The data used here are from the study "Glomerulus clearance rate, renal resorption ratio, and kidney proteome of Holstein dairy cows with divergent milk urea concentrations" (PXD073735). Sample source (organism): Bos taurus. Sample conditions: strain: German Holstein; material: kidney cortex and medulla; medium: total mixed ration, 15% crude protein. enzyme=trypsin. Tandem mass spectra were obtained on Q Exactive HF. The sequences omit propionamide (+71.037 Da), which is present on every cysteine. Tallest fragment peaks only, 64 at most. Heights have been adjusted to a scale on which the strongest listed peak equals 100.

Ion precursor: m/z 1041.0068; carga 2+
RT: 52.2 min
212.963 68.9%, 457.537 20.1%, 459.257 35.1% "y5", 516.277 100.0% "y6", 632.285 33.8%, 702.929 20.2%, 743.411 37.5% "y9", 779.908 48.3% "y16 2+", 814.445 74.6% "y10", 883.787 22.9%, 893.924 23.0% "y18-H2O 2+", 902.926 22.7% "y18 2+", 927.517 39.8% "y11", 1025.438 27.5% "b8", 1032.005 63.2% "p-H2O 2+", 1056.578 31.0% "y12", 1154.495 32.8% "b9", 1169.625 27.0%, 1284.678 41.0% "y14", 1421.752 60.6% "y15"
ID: YIMDHHDIEIAGGLGPSAGK
Conf.: high, 99%
Molecular formula: C91H141N25O29S | Precursor error: -2.8 ppm | Bond coverage: 10 of 19 | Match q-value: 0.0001 | From protein: Alanine--glyoxylate aminotransferase (AGXT, A7MBF1) | Species: Bos taurus | Measured neutral mass: 2079.999 Da | Stretches of unproven order: Y1-I2, M3-D4, D7-I8, G12-L14, P16-K20